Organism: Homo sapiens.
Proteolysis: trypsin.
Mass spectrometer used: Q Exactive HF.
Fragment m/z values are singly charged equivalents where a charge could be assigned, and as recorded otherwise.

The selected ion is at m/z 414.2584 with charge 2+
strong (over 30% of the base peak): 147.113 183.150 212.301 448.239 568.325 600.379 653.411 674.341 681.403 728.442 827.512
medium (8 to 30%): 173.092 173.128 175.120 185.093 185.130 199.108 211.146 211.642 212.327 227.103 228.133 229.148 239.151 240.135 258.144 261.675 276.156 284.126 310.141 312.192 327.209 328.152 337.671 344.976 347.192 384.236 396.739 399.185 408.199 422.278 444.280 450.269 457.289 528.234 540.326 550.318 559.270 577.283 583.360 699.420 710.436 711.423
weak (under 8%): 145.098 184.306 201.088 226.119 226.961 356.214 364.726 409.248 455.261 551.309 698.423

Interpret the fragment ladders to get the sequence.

The neutral mass of the precursor (m/z 414.2584, 2+) is 826.502 Da.

From the C-terminus, the y series, with water plus one proton (19.018) as its origin:
y1 147.113: +128.095 = K
y? 444.280: +297.167 = an unresolved gap
y? 600.379: +156.099 = R
y? 728.442: +128.063 = Q
Remainder from the last y ion to MH+: 99.07 = V

b ladder from the N-terminus, baseline proton = 1.007:
b2 228.133: +227.126 = possibly A + R, or L/I + N, or Q + V
b3 384.236: +156.103 = R
b5 568.325: +184.089 = possibly P + S
b6 681.403: +113.078 = L/I
Spacing between the final b ion and MH+ minus water: 128.10 = K

These singly charged ions give only part of the sequence: VQR[gap 184.089]LK. Mass does not tell L from I, so L stands for either.

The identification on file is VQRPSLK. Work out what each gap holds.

Gap 184.089 -> PS (184.085)
Whole peptide: calculated 826.502 Da, measured 826.502.

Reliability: fairly confident, 95%
Interpreted peaks: 147.113 y1 +K; 444.280 y4 +PSL; 600.379 y5 +R; 728.442 y6 +Q; 364.726 y6^2; 228.133 b2 +VQ; 384.236 b3 +R; 568.325 b5 +PS; 681.403 b6 +L; 583.360 y5-NH3; 710.436 y6-H2O; 711.423 y6-NH3; 356.214 y6-NH3^2; 550.318 b5-H2O; 540.326 a5; 653.411 a6; 827.512 precursor